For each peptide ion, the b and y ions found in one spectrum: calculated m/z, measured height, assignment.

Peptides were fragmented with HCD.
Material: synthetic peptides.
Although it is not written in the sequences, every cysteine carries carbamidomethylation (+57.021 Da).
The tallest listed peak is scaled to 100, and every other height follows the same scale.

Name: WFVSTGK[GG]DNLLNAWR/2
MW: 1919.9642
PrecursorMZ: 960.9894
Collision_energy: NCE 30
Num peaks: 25
175.119 20 y1
334.155 100 b2
361.198 16 y2
432.235 19 y3
433.223 28 b3
520.255 4 b4
546.278 43 y4
622.331 6 y9^2
650.841 10 y10^2
659.362 29 y5
701.365 10 y11^2
744.881 20 y12^2
745.375 15 b12^2
772.446 11 y6
794.416 27 y13^2
867.950 10 y14^2
886.489 32 y7
1001.516 38 y8
1243.654 15 y9
1300.676 42 y10
1375.700 4 b11
1401.723 26 y11
1488.755 58 y12
1489.743 38 b12
1587.824 19 y13

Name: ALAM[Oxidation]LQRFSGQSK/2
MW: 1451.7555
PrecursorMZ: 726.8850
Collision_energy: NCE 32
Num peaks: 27
147.113 44 y1
185.128 66 b2
234.145 100 y2
256.166 49 b3
362.203 5 y3
403.201 29 b4
419.225 45 y4
506.257 34 y5
525.788 5 y9^2
599.306 29 y10^2
610.316 4 b11^2
634.824 83 y11^2
644.344 4 b6
653.325 26 y6
653.832 12 b12^2
691.366 24 y12^2
800.445 18 b7
809.426 35 y7
937.485 52 y8
947.513 15 b8
1034.545 27 b9
1050.569 45 y9
1091.567 21 b10
1197.604 14 y10
1219.625 45 b11
1268.642 18 y11
1306.657 15 b12

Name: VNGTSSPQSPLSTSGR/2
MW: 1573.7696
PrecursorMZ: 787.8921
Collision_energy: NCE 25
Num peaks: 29
175.119 2 y1
214.119 6 b2
232.140 4 y2
271.140 5 b3
319.172 6 y3
372.188 8 b4
420.220 8 y4
459.220 2 b5
507.252 10 y5
515.270 16 y10^2
546.252 7 b6
558.786 5 y11^2
602.302 2 y12^2
620.336 1 y6
652.826 2 y13^2
681.336 15 y14^2
717.389 37 y7
738.358 9 y15^2
771.363 5 b8
804.421 21 y8
858.395 6 b9
932.480 4 y9
1029.532 100 y10
1068.532 3 b11
1116.564 29 y11
1155.564 2 b12
1203.596 26 y12
1304.644 3 y13
1361.666 8 y14

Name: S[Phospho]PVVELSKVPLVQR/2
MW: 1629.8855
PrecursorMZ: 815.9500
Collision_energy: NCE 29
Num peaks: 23
175.119 10 y1
265.058 2 b2
303.178 7 y2
364.127 40 b3
402.246 4 y3
463.195 17 b4
515.330 2 y4
520.335 3 y9^2
584.856 16 y10^2
592.238 9 b5
612.383 89 y5
634.390 53 y11^2
683.924 28 y12^2
705.322 2 b6
711.451 41 y6
732.451 100 y13^2
839.546 23 y7
920.449 3 b8
926.578 56 y8
1019.517 8 b9
1039.662 36 y9
1168.705 53 y10
1267.773 32 y11

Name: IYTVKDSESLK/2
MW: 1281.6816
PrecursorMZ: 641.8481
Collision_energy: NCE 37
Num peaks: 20
147.113 64 y1
260.197 15 y2
277.155 50 b2
347.229 23 y3
378.202 24 b3
403.716 19 y7^2
453.251 7 y8^2
476.271 11 y4
477.271 5 b4
503.774 22 y9^2
563.304 45 y5
585.306 22 y10^2
678.330 72 y6
720.393 6 b6
806.425 100 y7
807.425 32 b7
905.494 50 y8
1006.542 68 y9
1023.499 5 b9
1169.605 12 y10

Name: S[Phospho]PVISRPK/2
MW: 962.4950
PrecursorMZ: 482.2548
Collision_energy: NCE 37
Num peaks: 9
244.166 5 y2
265.058 1 b2
364.127 6 b3
398.756 9 y7^2
400.267 2 y3
487.299 30 y4
600.383 100 y5
699.451 26 y6
796.504 3 y7

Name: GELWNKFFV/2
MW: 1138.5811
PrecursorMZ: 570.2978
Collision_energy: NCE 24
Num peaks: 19
118.086 50 y1
187.071 45 b2
265.155 58 y2
300.155 36 b3
364.690 1 b6^2
420.724 5 y6^2
438.224 11 b7^2
477.266 59 y7^2
486.235 13 b4
511.758 25 b8^2
540.318 13 y4
541.787 1 y8^2
600.278 4 b5
654.361 61 y5
728.373 13 b6
840.440 90 y6
875.441 100 b7
953.524 29 y7
1022.509 85 b8

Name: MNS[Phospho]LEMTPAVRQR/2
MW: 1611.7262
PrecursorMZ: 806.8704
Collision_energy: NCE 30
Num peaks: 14
175.119 25 y1
246.091 14 b2
303.178 16 y2
363.722 25 y6^2
414.246 25 y7^2
459.279 13 y3
479.766 65 y8^2
544.287 51 y9^2
600.830 100 y10^2
655.216 12 b5
684.329 15 y11^2
726.437 76 y6
827.485 30 y7
958.525 19 y8

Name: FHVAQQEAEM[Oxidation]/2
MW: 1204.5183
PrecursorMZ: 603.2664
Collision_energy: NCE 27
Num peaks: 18
166.053 100 y1
285.135 22 b2
295.096 32 y2
366.133 18 y3
384.203 22 b3
420.704 12 b7^2
455.240 14 b4
456.222 11 b8^2
495.176 5 y4
520.743 4 b9^2
583.299 25 b5
623.234 7 y5
711.357 29 b6
751.293 3 y6
840.400 47 b7
911.437 62 b8
921.398 2 y8
1040.480 69 b9

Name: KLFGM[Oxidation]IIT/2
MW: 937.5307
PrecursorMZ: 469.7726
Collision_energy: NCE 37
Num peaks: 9
120.066 80 y1
233.150 13 y2
242.186 8 b2
297.159 23 b5^2
389.255 11 b3
446.276 65 b4
593.312 100 b5
706.396 80 b6
819.480 4 b7

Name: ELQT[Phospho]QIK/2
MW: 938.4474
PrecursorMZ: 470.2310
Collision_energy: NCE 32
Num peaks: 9
147.113 100 y1
243.134 12 b2
260.197 60 y2
349.168 7 y5^2
388.255 19 y3
405.710 5 y6^2
569.269 10 y4
697.328 17 y5
810.412 3 y6

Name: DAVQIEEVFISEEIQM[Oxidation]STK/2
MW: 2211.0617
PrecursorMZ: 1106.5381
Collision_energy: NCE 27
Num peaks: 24
187.071 7 b2
248.160 2 y2
286.140 25 b3
335.193 11 y3
414.198 43 b4
482.228 14 y4
527.282 31 b5
610.286 26 y5
656.325 16 b6
723.371 14 y6
785.368 26 b7
852.413 18 y7
884.436 44 b8
981.456 20 y8
1031.504 36 b9
1068.488 100 y9
1144.589 15 b10
1181.572 47 y10
1328.640 93 y11
1427.709 26 y12
1556.751 21 y13
1602.790 3 b14
1685.794 40 y14
1798.878 13 y15

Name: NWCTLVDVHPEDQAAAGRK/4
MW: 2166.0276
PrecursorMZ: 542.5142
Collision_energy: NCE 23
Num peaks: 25
251.658 2 y5^2
301.130 22 b2
360.235 2 y3
426.890 22 y12^3
431.272 9 y4
461.160 8 b3
465.232 4 y13^3
498.255 16 y14^3
502.310 8 y5
521.767 18 y10^2
535.950 16 y15^3
569.632 29 y16^3
590.297 6 y11^2
622.976 100 y17^3
639.831 8 y12^2
685.002 3 y18^3
697.345 13 y13^2
733.822 2 b12^2
746.879 24 y14^2
774.360 2 b6
797.851 3 b13^2
803.421 14 y15^2
853.945 4 y16^2
889.387 2 b7
1042.528 2 y10

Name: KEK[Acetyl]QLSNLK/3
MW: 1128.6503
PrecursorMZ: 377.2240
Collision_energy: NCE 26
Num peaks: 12
147.113 24 y1
214.629 6 b3^2
258.145 8 b2
260.197 19 y2
278.658 7 b4^2
287.682 2 y5^2
374.240 19 y3
428.250 40 b3
461.272 100 y4
556.309 27 b4
574.356 35 y5
669.393 2 b5